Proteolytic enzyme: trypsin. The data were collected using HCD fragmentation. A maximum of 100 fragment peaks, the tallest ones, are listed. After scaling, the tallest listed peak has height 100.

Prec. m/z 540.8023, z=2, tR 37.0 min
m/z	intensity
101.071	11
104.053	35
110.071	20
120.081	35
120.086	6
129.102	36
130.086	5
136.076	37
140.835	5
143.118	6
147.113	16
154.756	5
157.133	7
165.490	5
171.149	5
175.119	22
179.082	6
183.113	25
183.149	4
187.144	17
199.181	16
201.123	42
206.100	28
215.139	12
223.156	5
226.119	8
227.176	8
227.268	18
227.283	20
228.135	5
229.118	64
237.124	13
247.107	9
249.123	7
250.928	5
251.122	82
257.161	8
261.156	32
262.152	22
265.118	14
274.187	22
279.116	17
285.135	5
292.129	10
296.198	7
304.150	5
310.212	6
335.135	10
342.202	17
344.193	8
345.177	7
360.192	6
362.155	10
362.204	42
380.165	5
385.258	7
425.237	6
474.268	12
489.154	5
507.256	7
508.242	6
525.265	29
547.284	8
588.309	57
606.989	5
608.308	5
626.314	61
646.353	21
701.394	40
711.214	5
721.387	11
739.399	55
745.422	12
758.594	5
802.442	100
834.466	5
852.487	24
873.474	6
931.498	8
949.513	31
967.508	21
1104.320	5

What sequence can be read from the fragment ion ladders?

Precursor at m/z 540.8023 and 2+, hence neutral mass 1079.590 Da.

y ladder from the C-terminus, baseline water + proton = 19.018:
y1 147.113: +128.095 = K
y2 261.156: +114.043 = N
y3 362.204: +101.048 = T
y4 525.265: +163.061 = Y
y5 626.314: +101.049 = T
y6 739.399: +113.085 = L/I
y7 852.487: +113.088 = L/I
y8 967.508: +115.021 = D
Step from the last y ion to MH+: 113.09 = L/I

Reading the b ions from the N-terminus, with a proton (1.007) as the start:
b2 229.118: +228.111 = a gap, perhaps D + L/I, or E + V, or M + P
b3 342.202: +113.084 = L/I

Record: peptide LDILTYTNK, matched; mass 1079.586 Da, calculated. The mass differences alone cannot distinguish L from I.

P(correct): 99%
Assigned peaks: y1 = 147.113; y2 = 261.156; y3 = 362.204; y4 = 525.265; y5 = 626.314; y6 = 739.399; y7 = 852.487; y8 = 967.508; b2 = 229.118; b3 = 342.202; y1-H2O = 129.102; y1-NH3 = 130.086; y3-H2O = 344.193; y3-NH3 = 345.177; y4-H2O = 507.256; y4-NH3 = 508.242; y5-H2O = 608.308; y6-H2O = 721.387; y7-H2O = 834.466; b7-H2O = 802.442; a2 = 201.123; internal-LT-CO = 187.144; internal-IL-CO = 199.181; internal-LT = 215.139; internal-IL = 227.176; internal-TY-CO = 237.124; internal-TY-H2O = 247.107; internal-TY = 265.118; imm(Y) = 136.076